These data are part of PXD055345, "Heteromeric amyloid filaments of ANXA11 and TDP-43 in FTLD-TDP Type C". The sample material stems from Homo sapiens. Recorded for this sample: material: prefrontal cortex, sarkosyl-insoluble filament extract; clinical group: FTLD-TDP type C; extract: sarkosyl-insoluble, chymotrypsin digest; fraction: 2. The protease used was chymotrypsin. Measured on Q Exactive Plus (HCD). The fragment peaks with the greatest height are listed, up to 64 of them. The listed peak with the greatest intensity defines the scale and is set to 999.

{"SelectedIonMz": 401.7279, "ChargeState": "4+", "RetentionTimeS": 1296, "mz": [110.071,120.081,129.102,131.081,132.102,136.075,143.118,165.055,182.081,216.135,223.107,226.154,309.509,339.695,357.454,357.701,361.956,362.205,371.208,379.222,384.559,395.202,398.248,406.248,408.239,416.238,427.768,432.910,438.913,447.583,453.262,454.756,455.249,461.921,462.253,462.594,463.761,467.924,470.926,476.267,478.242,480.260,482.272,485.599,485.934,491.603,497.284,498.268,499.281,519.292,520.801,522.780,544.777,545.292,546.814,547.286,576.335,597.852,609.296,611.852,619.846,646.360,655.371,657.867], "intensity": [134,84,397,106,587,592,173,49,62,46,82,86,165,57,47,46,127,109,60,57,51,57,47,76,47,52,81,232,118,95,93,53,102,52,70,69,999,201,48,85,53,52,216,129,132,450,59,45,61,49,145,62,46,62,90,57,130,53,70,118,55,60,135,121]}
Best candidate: RQLREKDPKYSAL [99%]
Calculated monoisotopic mass: 1602.8842 Da; Mass error: -1.1 ppm; Matched intensity: 48%; Bonds covered: 7 of 12; Taxon: Homo sapiens; Neutral mass: 1602.882 Da
Fragment assignments:
132.102: y1
339.695: y6++
398.248: b3
406.248: b6++
463.761: b7++
309.509: b7+++
576.335: b9++
384.559: b9+++
657.867: b10++
438.913: b10+++
467.924: b11+++
491.603: b12+++
454.756: b7-H2O++
455.249: b7-NH3++
226.154: internal PK
547.286: internal PKYSA
136.075: imm. Y